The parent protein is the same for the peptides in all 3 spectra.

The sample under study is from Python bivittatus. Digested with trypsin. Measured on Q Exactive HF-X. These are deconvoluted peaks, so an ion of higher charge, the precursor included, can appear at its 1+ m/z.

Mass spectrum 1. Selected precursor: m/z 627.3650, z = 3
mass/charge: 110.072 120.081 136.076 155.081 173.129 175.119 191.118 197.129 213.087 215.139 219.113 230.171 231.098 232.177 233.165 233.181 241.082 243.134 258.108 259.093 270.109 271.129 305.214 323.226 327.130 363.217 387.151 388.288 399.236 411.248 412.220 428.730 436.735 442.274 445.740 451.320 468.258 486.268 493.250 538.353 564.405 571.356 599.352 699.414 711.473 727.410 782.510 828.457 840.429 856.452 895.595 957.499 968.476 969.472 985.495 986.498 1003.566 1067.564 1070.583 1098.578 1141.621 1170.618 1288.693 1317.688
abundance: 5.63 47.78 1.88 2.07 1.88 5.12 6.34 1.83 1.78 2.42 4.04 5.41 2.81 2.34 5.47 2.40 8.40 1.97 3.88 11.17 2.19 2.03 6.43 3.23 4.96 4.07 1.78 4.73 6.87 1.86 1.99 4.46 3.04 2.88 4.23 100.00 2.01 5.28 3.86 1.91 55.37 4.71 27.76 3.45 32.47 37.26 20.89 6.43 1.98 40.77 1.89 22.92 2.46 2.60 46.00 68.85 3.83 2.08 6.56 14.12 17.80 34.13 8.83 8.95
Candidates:
  RIESLQEEIAFLK[TMTpro]	confident
Peak labels: 120.08 [Imm-F], 191.12 [b3-H2O++], 215.14 [internal IE-CO], 219.11 [internal AF], 231.10 [internal EE-CO], 241.08 [internal EE-H2O], 243.13 [internal IE], 258.11 [internal QE], 259.09 [internal EE], 305.21 [cleaved tag], 387.15 [internal QEE], 399.24 [b3], 428.73 [b7++], 451.32 [y1], 468.26 [b4-H2O], 486.27 [b4], 493.25 [b8++], 564.41 [y2], 571.36 [a5], 599.35 [b5], 699.41 [a6], 711.47 [y3], 727.41 [b6], 782.51 [y4], 828.46 [a7], 856.45 [b7], 895.60 [y5], 957.50 [a8], 968.48 [b8-NH3], 969.47 [b8-NH3 13C], 985.50 [b8], 1070.58 [a9], 1098.58 [b9]

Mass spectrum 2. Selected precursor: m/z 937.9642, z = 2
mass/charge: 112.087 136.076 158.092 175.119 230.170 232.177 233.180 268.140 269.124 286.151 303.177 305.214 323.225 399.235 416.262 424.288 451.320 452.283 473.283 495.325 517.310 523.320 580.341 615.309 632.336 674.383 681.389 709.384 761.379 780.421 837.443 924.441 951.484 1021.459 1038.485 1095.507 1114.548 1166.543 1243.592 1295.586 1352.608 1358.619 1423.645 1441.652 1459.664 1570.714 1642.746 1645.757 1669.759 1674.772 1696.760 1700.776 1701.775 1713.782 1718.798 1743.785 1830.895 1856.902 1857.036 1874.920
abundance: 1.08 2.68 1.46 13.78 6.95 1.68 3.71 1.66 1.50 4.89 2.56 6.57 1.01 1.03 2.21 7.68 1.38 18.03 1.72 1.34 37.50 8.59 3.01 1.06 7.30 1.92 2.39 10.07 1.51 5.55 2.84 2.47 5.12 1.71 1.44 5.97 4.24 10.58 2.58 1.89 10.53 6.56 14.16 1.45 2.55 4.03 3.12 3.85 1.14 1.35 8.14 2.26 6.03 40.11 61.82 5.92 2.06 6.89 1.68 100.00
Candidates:
  [TMTpro]-FAGEAGNYQ[Deamidated]DTIQR	confident
Peak labels: 112.09 [Imm-R-NH3], 136.08 [Imm-Y], 158.09 [y1-NH3], 175.12 [y1], 286.15 [y2-NH3], 303.18 [y2], 305.21 [cleaved tag], 399.24 [y3-NH3], 416.26 [y3], 424.29 [a1], 452.28 [b1], 495.33 [a2], 517.31 [y4], 523.32 [b2], 580.34 [b3], 615.31 [y5-NH3], 632.34 [y5], 681.39 [a4], 709.38 [b4], 761.38 [y6], 780.42 [b5], 837.44 [b6], 924.44 [y7], 951.48 [b7], 1021.46 [y8-NH3], 1038.49 [y8], 1095.51 [y9], 1114.55 [b8], 1166.54 [y10], 1243.59 [b9], 1295.59 [y11], 1352.61 [y12], 1358.62 [b10], 1423.65 [y13], 1441.65 [b11-H2O], 1459.66 [b11], 1874.92 [precursor]

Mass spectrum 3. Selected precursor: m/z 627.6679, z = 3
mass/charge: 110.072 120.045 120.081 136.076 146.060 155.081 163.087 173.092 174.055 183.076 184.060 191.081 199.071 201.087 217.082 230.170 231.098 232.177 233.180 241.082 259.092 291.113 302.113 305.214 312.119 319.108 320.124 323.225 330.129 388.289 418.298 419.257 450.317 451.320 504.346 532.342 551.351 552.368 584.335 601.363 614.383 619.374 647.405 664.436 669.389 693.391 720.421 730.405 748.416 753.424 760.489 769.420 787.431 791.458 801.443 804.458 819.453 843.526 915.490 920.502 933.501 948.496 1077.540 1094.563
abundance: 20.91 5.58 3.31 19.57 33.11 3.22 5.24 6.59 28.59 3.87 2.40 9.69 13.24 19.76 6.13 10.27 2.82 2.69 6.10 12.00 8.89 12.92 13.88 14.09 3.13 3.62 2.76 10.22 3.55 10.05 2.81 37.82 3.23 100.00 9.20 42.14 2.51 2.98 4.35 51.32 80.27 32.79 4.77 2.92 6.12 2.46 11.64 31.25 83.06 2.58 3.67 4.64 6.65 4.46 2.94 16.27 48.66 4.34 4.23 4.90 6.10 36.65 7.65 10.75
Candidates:
  [TMTpro]-NISEAEEW[Trp->Kynurenin]YK[TMTpro]	probable
Peak labels: 136.08 [Imm-Y], 173.09 [internal EA-CO], 183.08 [internal EA-H2O], 199.07 [internal SE-H2O], 201.09 [internal EA], 217.08 [internal SE], 231.10 [internal EE-CO], 241.08 [internal EE-H2O], 259.09 [internal EE], 302.11 [internal EW[Trp->Kynurenin]-H2O], 305.21 [cleaved tag], 312.12 [internal EAE-H2O], 320.12 [internal EW[Trp->Kynurenin]], 330.13 [internal EAE], 419.26 [b1], 451.32 [y1], 504.35 [a2], 532.34 [b2], 601.36 [b3-H2O], 614.38 [y2], 619.37 [b3], 720.42 [a4], 730.41 [b4-H2O], 748.42 [b4], 787.43 [y3-NH3], 791.46 [a5], 801.44 [b5-H2O], 804.46 [y3], 819.45 [b5], 915.49 [y4-H2O], 920.50 [a6], 933.50 [y4], 948.50 [b6], 1077.54 [b7]

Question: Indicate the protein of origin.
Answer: Desmin (DES, A0A9F2KTA2).

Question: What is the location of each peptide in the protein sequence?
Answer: RIESLQEEIAFLK (217-229), NISEAEEWYK (277-286), FAGEAGNYQDTIQR (345-358).

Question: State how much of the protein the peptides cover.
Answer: Of the 459 residues in the protein, the peptides cover 37, or 8%.